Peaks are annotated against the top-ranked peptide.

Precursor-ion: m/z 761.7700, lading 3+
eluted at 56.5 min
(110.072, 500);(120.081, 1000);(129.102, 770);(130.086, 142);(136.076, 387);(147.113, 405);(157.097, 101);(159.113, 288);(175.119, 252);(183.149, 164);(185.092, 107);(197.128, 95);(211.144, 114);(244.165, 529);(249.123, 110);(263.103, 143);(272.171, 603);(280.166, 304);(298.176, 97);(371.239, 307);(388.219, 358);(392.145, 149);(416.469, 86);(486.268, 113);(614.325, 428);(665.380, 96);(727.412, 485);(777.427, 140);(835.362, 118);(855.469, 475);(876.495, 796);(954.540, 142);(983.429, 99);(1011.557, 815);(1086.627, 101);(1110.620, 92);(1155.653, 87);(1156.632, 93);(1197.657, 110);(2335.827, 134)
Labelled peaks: 110.072 = Imm-H | 157.097 = a(2) | 175.119 = y(1) | 183.149 = PL-CO internal | 185.092 = b(2) | 197.128 = VP internal | 211.144 = PL internal | 272.171 = y(2) | 280.166 = PLS-H2O internal | 298.176 = PLS internal | 371.239 = y(3) | 486.268 = y(4) | 614.325 = y(5) | 665.380 = b(14)++ | 727.412 = y(6) | 777.427 = b(8) | 855.469 = y(7) | 876.495 = b(9) | 954.540 = y(8) | 1011.557 = y(9) | 1086.627 = b(11) | 1110.620 = y(10) | 1155.653 = b(12)-H2O | 1197.657 = y(11)
Likeliest peptide: SPSVVHLGVPLSVGVQLQDVPR
Reliability: 99%
Mods: none; Molecular formula: C102H171N29O30; Mass error: +5.9 ppm; Bond coverage: 14 of 21; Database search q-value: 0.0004; Residues the ladder does not order: S1-P2, S3-G8, P10-L11

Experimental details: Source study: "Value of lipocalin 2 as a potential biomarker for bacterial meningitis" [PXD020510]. The sample analysed here came from Homo sapiens. Experimental condition: material: cerebrospinal fluid. Digestion was done with trypsin. Acquisition instrument: Q Exactive HF.